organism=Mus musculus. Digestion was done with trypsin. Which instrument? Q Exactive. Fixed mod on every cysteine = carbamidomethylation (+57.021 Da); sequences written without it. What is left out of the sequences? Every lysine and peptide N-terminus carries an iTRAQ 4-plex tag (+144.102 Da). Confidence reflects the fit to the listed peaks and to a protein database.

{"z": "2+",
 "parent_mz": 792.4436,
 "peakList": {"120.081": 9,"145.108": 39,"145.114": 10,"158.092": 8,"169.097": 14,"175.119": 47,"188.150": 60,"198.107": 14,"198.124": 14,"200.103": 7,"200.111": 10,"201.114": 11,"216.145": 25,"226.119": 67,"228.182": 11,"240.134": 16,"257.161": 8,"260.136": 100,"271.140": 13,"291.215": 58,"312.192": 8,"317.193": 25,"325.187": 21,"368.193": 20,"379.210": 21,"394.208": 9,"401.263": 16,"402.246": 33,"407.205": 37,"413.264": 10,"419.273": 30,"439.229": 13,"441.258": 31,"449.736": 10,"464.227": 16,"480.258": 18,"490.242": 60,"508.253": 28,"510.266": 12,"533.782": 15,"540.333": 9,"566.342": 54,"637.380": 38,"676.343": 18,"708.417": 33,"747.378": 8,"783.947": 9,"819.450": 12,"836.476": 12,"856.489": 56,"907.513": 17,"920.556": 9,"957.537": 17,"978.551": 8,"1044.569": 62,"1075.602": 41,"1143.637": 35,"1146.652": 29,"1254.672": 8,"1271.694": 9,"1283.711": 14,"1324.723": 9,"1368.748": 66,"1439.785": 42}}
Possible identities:
1. APQVSTPTLVEAAR (confidence 0.99)
Modified residues: only the fixed ones; Precursor error: -4.7 ppm; Intensity explained: 33%; Backbone bonds with an ion: 8 of 13; Protein: Albumin (Alb, P07724); Residues the ladder does not order: P7-E11
What each peak is:
y1	175.119
y3	317.193
y8	856.489
y9	957.537
y10	1044.569
y11	1143.637
y12	1271.694
y13	1368.748
b1	216.145
b3	441.258
y1-NH3	158.092
y12-NH3	1254.672
a1	188.150
a3	413.264
int(PTL)	312.192
int(PQV)	325.187
intact tag	145.108